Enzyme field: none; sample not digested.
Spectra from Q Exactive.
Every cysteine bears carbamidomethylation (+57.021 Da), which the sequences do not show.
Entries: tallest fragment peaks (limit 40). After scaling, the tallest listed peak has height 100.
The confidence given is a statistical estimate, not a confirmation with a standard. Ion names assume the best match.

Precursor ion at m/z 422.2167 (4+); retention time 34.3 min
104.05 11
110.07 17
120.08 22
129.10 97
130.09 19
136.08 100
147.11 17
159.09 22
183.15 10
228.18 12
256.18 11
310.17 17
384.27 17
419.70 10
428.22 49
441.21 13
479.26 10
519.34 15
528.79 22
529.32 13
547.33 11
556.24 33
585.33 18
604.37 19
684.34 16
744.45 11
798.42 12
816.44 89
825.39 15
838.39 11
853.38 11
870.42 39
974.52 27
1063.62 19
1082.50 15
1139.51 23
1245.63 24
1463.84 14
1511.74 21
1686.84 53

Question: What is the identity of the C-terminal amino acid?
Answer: K, that is, lysine.

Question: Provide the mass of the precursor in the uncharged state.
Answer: 1684.838 Da, from (m/z − 1.00728) × 4.

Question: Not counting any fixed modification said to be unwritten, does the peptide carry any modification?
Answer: No.

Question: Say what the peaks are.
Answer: M immonium at 104.05, b2-NH3²⁺ at 120.08, y1-H2O at 129.10, y1-NH3 at 130.09, Y immonium at 136.08, y1 at 147.11, W immonium at 159.09, a2 at 228.18, b2 at 256.18, y2 at 310.17, b3 at 384.27, y3 at 441.21, a4 at 519.34, b4-H2O at 529.32, b4 at 547.33, y4 at 556.24, y5 at 684.34, b7-H2O at 798.42, b7 at 816.44, y6-NH3 at 853.38, y6 at 870.42, y8 at 1082.50, y9 at 1139.51, b10 at 1245.63, y12-H2O at 1511.74

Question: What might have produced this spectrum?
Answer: RVKYGPDWKDMYK
How sure: 0.99
Alternatives: none in contention

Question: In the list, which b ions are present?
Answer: b2, b3, b4, b7 and b10.